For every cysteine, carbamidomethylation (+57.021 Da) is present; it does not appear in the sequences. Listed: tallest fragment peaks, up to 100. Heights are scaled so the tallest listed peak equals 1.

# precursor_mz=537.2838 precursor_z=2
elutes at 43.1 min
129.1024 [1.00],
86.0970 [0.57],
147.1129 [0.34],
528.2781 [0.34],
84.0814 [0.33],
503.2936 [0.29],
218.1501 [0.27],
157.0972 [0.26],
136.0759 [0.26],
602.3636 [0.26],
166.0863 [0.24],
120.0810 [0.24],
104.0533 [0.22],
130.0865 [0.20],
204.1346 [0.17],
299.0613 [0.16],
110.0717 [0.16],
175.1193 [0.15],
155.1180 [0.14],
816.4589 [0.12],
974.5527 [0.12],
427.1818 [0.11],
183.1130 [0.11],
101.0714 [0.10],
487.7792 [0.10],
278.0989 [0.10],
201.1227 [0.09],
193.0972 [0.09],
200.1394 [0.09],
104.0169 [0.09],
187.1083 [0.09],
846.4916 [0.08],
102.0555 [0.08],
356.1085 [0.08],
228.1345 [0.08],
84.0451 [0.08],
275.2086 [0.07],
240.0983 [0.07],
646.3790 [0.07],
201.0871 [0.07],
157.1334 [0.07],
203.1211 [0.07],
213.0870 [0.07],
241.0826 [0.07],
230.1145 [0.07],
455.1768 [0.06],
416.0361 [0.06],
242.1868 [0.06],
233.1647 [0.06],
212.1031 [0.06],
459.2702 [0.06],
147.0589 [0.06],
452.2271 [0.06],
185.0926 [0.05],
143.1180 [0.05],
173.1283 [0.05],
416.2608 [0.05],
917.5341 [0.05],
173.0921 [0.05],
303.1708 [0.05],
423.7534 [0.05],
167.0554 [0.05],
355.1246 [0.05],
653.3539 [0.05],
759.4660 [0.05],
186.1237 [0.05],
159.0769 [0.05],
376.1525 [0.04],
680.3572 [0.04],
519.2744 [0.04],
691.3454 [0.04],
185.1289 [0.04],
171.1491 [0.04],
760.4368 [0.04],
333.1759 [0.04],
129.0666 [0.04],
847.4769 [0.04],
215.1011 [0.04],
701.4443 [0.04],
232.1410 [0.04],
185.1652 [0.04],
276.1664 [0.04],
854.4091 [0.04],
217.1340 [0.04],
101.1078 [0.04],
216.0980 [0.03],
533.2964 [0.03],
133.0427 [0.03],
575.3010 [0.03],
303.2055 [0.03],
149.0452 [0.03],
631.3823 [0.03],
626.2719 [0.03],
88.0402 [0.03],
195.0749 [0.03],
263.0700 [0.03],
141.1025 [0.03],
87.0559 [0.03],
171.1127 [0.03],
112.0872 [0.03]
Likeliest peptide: QEDVVSLAGR (confidence 99%)
Calculated mass: 1072.5513 Da
Protein match: Lysine--tRNA ligase (Esi_0392_0007, D8LM77)
Taxon: Ectocarpus siliculosus
Neutral mass: 1072.553 Da
Residues the ladder does not order: Q1-E2, D3-V4, L7-A8
Annotated peaks:
84.0451: imm(E-H2O)
86.0970: imm(L/I)
88.0402: imm(D)
101.0714: a1
102.0555: imm(E)
112.0872: imm(R-NH3)
175.1193: y1
230.1145: a2
232.1410: y2
240.0983: b2-H2O
241.0826: b2-NH3
355.1246: b3-H2O
356.1085: b3-NH3
416.2608: y4
455.1768: b4-NH3
503.2936: y5
528.2781: precursor-H2O++
602.3636: y6
816.4589: y8

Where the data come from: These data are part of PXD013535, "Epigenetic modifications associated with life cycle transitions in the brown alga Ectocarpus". Biological source: Ectocarpus siliculosus. Conditions of this sample: strain: Ec32; material: histones from isolated nuclei; extract: acid-extracted histones, SDS-PAGE gel band, protease digest. The peptides come from proteins digested with trypsin. Fragmentation: HCD; instrument: Q Exactive HF-X.